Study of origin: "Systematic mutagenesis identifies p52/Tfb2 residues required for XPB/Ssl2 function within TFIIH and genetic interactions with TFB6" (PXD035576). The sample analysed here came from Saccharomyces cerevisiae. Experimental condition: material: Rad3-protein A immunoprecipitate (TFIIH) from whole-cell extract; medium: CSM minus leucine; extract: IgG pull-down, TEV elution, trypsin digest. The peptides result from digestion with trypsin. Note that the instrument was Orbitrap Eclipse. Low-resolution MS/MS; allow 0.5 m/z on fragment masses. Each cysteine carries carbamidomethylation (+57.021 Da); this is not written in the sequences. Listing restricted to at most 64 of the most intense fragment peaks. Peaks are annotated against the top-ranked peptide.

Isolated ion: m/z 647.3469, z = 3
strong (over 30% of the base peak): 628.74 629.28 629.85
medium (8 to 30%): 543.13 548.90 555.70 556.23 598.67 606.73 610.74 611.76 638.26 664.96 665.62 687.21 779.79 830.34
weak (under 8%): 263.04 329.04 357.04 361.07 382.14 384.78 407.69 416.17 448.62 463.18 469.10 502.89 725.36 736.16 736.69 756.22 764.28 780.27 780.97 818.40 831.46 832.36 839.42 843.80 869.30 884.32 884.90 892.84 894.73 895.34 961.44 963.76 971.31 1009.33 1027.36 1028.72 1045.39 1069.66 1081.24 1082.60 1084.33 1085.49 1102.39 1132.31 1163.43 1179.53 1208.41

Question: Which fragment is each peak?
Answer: 382.14 (y3 +LLH) | 469.10 (y4 +S) | 830.34 (y7 +FDV) | 1045.39 (y10 +GGT) | 1102.39 (y11 +G) | 665.62 (y13++ +DL) | 463.18 (b4) | 725.36 (b6 +FD) | 895.34 (b8 +LG) | 556.23 (b11++ +GGT) | 629.28 (b12++ +F) | 687.21 (b13++ +D) | 779.79 (b15++ +VS) | 543.13 (y11-H2O++) | 831.46 (y7 13C)

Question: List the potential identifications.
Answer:
#1 HVLIFDLGGGTFDVSLLH	99%